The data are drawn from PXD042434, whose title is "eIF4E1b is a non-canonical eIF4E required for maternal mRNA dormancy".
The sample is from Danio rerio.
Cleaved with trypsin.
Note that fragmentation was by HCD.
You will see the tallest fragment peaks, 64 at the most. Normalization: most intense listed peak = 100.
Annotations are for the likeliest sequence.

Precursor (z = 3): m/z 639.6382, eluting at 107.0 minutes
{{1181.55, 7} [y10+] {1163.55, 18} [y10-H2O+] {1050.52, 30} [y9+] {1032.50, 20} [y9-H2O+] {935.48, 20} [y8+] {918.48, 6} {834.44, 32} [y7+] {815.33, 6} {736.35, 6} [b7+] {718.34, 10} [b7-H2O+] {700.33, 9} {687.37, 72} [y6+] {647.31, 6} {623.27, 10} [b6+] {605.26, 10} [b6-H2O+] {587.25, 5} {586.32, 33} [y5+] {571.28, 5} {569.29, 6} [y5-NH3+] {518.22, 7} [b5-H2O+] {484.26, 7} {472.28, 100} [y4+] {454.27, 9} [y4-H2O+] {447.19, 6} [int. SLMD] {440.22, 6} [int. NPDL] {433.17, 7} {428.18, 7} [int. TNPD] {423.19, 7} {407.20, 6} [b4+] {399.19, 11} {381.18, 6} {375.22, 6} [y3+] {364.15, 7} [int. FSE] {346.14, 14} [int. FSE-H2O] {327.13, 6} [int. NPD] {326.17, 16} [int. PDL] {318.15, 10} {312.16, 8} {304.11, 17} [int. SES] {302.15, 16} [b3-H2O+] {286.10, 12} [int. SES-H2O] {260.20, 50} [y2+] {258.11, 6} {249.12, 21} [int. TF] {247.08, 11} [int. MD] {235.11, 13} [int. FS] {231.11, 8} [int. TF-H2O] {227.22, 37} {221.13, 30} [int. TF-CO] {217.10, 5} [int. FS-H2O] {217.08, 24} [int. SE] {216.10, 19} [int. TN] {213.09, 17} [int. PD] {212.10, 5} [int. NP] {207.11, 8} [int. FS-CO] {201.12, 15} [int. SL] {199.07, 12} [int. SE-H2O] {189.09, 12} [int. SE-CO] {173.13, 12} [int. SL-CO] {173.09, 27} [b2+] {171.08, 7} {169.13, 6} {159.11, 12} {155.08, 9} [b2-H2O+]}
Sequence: ATFSESLMDTFTNPDLK
Match probability: 99%
Formula: C84H129N19O30S
Explained intensity: 83%
Cleavages seen: 12 of 16
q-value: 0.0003
Protein match: Angiotensin-converting enzyme (ace, E7FFA5)
Position in protein: 132-148
Order not shown by the fragments: A1-T2, F3-S4, E5-S6, L16-K17